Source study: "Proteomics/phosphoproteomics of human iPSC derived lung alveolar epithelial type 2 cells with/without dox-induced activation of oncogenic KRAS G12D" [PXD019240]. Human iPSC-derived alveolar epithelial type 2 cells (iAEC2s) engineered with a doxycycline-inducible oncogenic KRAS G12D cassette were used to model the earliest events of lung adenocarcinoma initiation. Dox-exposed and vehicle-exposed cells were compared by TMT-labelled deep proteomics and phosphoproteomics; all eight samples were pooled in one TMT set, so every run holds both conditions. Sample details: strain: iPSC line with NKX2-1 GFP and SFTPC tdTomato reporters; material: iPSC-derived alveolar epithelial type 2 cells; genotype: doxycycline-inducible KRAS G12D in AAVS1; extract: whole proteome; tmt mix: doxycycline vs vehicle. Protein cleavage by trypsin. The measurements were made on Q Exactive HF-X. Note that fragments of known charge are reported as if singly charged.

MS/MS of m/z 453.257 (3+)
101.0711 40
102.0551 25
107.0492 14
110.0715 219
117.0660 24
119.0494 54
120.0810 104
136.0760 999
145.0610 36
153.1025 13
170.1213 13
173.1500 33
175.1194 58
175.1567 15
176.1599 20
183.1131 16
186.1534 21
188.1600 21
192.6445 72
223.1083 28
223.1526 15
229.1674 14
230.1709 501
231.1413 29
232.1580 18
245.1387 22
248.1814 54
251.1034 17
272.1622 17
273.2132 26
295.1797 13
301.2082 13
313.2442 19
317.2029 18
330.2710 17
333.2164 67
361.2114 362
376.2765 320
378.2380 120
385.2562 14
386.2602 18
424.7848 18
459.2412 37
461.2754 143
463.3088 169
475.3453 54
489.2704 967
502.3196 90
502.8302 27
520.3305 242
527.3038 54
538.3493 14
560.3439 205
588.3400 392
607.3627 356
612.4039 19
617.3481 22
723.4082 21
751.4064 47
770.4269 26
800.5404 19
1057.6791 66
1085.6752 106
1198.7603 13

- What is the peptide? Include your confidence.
  [TMT6plex]-MQVYSGSK[TMT6plex], probability 99%

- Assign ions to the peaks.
  101.0711 = immonium Q; 117.0660 = int(SG-CO); 136.0760 = immonium Y; 145.0610 = int(SG); 223.1083 = int(YS-CO); 223.1526 = y2-H2O++; 230.1709 = tag ion; 232.1580 = y2++; 251.1034 = int(YS); 295.1797 = y4-H2O++; 333.2164 = a1; 361.2114 = b1; 376.2765 = y1; 461.2754 = a2; 463.3088 = y2; 489.2704 = b2; 502.3196 = y3-H2O; 520.3305 = y3; 560.3439 = a3; 588.3400 = b3; 607.3627 = y4; 723.4082 = a4; 751.4064 = b4; 770.4269 = y5